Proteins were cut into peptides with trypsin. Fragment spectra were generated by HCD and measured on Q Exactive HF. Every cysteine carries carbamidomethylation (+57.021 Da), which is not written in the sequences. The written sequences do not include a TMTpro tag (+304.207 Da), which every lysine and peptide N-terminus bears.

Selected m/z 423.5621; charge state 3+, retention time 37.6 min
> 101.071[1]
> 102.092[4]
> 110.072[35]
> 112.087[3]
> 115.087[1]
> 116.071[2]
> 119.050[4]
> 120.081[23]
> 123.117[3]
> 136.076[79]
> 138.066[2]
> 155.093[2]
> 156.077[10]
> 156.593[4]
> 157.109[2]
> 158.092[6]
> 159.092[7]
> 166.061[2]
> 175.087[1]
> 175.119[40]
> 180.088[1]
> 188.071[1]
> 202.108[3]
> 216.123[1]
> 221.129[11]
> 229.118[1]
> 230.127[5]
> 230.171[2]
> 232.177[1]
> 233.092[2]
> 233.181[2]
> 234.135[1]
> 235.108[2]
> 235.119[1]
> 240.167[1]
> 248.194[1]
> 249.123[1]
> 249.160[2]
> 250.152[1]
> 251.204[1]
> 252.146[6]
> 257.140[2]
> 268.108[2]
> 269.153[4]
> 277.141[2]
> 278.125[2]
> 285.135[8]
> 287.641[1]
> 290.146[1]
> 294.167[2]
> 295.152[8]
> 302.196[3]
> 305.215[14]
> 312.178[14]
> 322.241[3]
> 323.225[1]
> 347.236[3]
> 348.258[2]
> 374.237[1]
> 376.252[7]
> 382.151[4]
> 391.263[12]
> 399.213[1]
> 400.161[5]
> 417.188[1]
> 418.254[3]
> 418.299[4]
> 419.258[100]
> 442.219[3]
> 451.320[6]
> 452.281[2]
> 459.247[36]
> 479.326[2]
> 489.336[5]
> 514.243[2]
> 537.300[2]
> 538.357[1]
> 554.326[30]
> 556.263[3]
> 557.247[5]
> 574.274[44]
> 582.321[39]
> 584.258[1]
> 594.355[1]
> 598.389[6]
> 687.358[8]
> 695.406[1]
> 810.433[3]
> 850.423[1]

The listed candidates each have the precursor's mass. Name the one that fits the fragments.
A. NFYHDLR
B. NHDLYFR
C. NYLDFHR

It is C, NYLDFHR. Totals of matched b and y ions: 3 for A, 3 for B and 13 for C.

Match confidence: very strong
Ion assignments: 419.258 b1; 136.076 Y immonium; 574.274 y4; 175.119 y1; 582.321 b2; 459.247 y3; 110.072 H immonium; 554.326 a2; 120.081 F immonium; 312.178 y2; 305.215 intact tag; 391.263 a1; 295.152 y2-NH3; 687.358 y5; 285.135 int FH; 158.092 y1-NH3; 400.161 int DFH; 557.247 y4-NH3; 230.127 y3++; 156.593 y2++; 442.219 y3-NH3; 810.433 b4; 112.087 R-NH3 immonium; 556.263 y4-H2O; 257.140 int FH-CO; 294.167 y2-H2O; 157.109 y1-H2O; 229.118 int LD; 287.641 y4++; 850.423 y6; 695.406 b3